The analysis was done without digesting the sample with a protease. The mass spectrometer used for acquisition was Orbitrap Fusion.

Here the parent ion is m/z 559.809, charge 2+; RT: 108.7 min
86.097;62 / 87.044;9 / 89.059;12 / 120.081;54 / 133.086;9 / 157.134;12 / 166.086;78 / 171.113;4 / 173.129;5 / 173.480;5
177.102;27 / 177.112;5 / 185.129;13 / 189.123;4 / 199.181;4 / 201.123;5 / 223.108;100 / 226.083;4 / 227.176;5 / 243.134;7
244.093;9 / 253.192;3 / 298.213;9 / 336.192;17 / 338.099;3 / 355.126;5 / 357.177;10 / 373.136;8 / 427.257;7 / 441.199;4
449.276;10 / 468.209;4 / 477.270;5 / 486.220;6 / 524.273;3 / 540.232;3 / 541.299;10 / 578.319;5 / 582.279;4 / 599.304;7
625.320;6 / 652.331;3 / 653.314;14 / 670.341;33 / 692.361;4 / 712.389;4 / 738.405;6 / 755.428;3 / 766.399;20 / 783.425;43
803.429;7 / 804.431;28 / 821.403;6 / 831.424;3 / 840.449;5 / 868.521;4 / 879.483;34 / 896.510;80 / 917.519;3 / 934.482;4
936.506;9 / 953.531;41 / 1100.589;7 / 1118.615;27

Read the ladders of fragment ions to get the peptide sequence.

The neutral mass calculated from the precursor m/z 559.809 and charge 2+ is 1117.603 Da.

Stepping through the y ions from the C-terminus, beginning from water plus a proton (19.018):
y1 166.086: +147.068 = F
y2 223.108: +57.022 = G
y3 336.192: +113.084 = L/I
y4 449.276: +113.084 = L/I
y5 578.319: +129.043 = E
y6 692.361: +114.042 = N
y7 821.403: +129.042 = E
y8 934.482: +113.079 = L/I
Spacing between the final y ion and MH+: 184.13 = a gap that fits A + L/I (order open)

Here is the b series, read from the N-terminus and starting from a proton (1.007):
b2 185.129: +184.122 = a gap that fits A + L/I (order open)
b3 298.213: +113.084 = L/I
b4 427.257: +129.044 = E
b5 541.299: +114.042 = N
b6 670.341: +129.042 = E
b7 783.425: +113.084 = L/I
b8 896.510: +113.085 = L/I
b9 953.531: +57.021 = G
What is left from the last b ion to MH+ less water: 147.07 = F

So far the sequence reads [gap 184.122]LENELLGF, with masses in place of the unread parts. Leu and Ile weigh the same, so both are written L.

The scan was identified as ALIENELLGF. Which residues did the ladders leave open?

184.122 = AL (calculated 184.121)
Calculated mass 1117.602 Da; observed 1117.603 Da.

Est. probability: 99%
Explained peaks: y2 223.108, b8 896.510, y1 166.086, Imm-L/I 86.097, Imm-F 120.081, b7 783.425, b9 953.531, b8-NH3 879.483, b6 670.341, precursor 1118.615, b7-NH3 766.399, y3 336.192, b6-NH3 653.314, b2 185.129, a2 157.134, y4 449.276, internal IEN 357.177, b5 541.299, b3 298.213, internal EN 244.093, b9-NH3 936.506, internal ENE 373.136, internal IE 243.134, b4 427.257, internal IENE 486.220, y7 821.403, y5 578.319, internal ENE-H2O 355.126, internal LI 227.176, internal EN-H2O 226.083, y6 692.361, y8 934.482, internal LI-CO 199.181, internal LG 171.113, b5-NH3 524.273, a7 755.428, b6-H2O 652.331